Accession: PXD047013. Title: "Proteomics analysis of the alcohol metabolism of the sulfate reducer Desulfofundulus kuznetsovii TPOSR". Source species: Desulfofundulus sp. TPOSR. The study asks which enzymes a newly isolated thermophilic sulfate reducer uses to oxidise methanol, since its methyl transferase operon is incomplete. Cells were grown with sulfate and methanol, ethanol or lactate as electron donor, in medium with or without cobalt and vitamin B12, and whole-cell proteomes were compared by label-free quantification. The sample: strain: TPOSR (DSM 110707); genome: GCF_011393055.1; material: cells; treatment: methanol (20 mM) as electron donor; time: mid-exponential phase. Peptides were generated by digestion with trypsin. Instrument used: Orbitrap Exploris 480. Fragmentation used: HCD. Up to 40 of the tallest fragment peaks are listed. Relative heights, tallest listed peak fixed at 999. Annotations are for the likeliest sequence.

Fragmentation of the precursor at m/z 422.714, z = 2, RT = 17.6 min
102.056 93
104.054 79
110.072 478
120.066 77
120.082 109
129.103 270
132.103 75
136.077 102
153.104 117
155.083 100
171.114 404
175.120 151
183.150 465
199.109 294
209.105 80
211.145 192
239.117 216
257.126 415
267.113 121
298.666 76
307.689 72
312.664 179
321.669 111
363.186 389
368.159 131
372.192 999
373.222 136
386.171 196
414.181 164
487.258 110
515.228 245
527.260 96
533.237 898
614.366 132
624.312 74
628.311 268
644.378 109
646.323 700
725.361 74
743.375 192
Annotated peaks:
y(6)^2 372.19
y(4) 533.24
y(5) 646.32
Imm-H 110.07
int PI-CO 183.15
y(2) 257.13
a(2) 171.11
b(6)^2 363.19
b(2) 199.11
y(5)-H2O 628.31
y(4)-H2O 515.23
y(2)-H2O 239.12
y(3) 386.17
y(6) 743.38
int PI 211.15
int FEH 414.18
y(3)-H2O 368.16
int PIFE 487.26
Imm-F 120.08
int IFEH 527.26
y(1)-H2O 102.06
y(1) 120.07
b(6) 725.36
int PIFEH 624.31
Candidates, best first:
1. TPIFEHT (confidence 0.90)
Modified residues: none | Formula: C39H57N9O12 | Calculated monoisotopic mass: 843.4127 Da | Neutral mass: 843.413 Da | Termini: one end was not made by the enzyme | Residues the ladder does not order: none